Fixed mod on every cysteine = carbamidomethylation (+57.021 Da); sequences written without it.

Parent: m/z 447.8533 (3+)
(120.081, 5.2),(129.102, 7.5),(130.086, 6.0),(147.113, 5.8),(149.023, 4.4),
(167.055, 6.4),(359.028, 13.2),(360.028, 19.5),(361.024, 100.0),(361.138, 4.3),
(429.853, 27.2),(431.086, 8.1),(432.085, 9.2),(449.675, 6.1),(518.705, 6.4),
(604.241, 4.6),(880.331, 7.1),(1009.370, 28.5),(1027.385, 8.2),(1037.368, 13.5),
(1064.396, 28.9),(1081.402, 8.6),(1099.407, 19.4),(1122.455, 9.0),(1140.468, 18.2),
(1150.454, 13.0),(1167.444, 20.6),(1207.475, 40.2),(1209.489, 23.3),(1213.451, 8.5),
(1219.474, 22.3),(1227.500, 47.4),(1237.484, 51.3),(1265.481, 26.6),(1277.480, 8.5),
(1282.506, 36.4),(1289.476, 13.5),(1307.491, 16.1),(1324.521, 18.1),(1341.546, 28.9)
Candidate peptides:
* NSLESYAFNMK, carrying a calcium ion in place of two protons (+37.947 Da) at an undetermined site (prob. 90%)
Protein's organism: Homo sapiens
Peak annotations: 147.113 (y1 +K), 1027.385 (y8), 1140.468 (y9 +L), 1227.500 (y10 +S), 1064.396 (b9), 129.102 (y1-H2O), 130.086 (y1-NH3), 1009.370 (y8-H2O), 1122.455 (y9-H2O), 1209.489 (y10-H2O), 1341.546 (prec), 120.081 (immonium F)

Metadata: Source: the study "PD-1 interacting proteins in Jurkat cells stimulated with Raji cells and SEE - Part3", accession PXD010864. The sample was prepared from Homo sapiens. The sample: strain: Jurkat T cells with Raji B cells; material: cell lysate; extract: Strep-Tactin affinity purification of PD-1 complexes. Enzyme used for proteolysis: trypsin. Run on Orbitrap Fusion Lumos. The software merged each recognised isotope cluster into one peak at charge 1.